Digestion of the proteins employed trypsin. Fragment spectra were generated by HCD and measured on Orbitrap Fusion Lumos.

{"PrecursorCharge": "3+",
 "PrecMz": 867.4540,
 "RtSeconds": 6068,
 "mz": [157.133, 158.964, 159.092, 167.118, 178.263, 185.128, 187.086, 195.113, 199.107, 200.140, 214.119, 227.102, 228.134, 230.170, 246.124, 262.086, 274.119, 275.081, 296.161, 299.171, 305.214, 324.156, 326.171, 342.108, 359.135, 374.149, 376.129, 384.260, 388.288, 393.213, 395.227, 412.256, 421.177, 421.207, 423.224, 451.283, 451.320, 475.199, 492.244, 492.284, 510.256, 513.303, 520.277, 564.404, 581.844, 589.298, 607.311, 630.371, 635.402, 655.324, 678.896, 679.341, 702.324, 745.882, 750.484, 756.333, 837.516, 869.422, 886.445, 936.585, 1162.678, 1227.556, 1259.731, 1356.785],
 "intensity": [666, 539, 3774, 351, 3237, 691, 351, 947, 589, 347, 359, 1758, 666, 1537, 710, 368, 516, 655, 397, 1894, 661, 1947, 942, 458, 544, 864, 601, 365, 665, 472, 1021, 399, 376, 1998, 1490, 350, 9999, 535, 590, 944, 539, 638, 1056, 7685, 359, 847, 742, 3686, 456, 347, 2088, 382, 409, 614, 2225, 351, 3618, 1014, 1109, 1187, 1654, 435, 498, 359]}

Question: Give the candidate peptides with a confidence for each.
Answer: ALNLTC[Carbamidomethyl]NVWGDPPPEVSWLK[TMTpro] (99%)

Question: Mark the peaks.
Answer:
y1	451.32
y2	564.40
y3	750.48
y4	837.52
y5	936.59
y7	1162.68
y7++	581.84
y8	1259.73
y8++	630.37
y9	1356.79
y9++	678.90
b2	185.13
b3	299.17
b4	412.26
b5	513.30
b8	886.45
b2-H2O	167.12
b4-NH3	395.23
b6-H2O	655.32
b8-NH3	869.42
b11-NH3	1227.56
a2	157.13
a4	384.26
int PP	195.11
int PE-CO	199.11
int LN-CO	200.14
int NV	214.12
int PE	227.10
int LN	228.13
int SW-CO	246.12
int TC[Carbamidomethyl]	262.09
int SW	274.12
int C[Carbamidomethyl]N	275.08
int PPE	324.16
int PEV	326.17
int WGD	359.14
int C[Carbamidomethyl]NV	374.15
int TC[Carbamidomethyl]N	376.13
int PPPE	421.21
int PPEV	423.22
int TC[Carbamidomethyl]NV	475.20
int PPEVS	510.26
int PPPEV	520.28
int PPPEVS	607.31
W immonium	159.09
cleaved tag	305.21